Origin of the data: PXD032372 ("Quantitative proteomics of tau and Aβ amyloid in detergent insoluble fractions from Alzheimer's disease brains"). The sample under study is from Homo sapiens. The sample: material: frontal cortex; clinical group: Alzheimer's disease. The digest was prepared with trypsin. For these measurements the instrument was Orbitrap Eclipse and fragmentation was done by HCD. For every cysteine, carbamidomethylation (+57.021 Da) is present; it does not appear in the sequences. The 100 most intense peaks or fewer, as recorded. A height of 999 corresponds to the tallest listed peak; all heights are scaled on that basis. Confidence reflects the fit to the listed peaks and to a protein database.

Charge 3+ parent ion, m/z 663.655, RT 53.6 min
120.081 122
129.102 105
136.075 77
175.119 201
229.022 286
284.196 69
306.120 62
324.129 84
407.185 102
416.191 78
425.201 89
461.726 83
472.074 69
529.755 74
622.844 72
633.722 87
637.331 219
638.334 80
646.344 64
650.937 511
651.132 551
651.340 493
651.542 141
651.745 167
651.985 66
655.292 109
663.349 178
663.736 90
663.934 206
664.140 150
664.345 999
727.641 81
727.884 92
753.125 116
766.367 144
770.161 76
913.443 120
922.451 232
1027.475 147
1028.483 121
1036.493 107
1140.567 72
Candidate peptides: {"EGHTSVHTLNFEYAVER": 0.90}
Modifications: none
Chemical formula: C87H129N25O29
Calculated monoisotopic mass: 1987.9388 Da
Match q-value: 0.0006
From protein: Mitochondrial inner membrane m-AAA protease component paraplegin (SPG7, Q9UQ90)
Position in protein: 535-551
Observed mass: 1987.943 Da
Order not fixed by the main ion series: E1-H3, T4-T8, Y13-E16
Fragment matches: 120.081 immonium F, 136.075 immonium Y, 175.119 y1, 306.120 b3-H2O, 324.129 b3, 416.191 b8-H2O^2, 425.201 b8^2, 529.755 b10-H2O^2, 637.331 y5, 638.334 y5+i, 766.367 y6, 913.443 y7, 1027.475 y8, 1028.483 y8+i, 1140.567 y9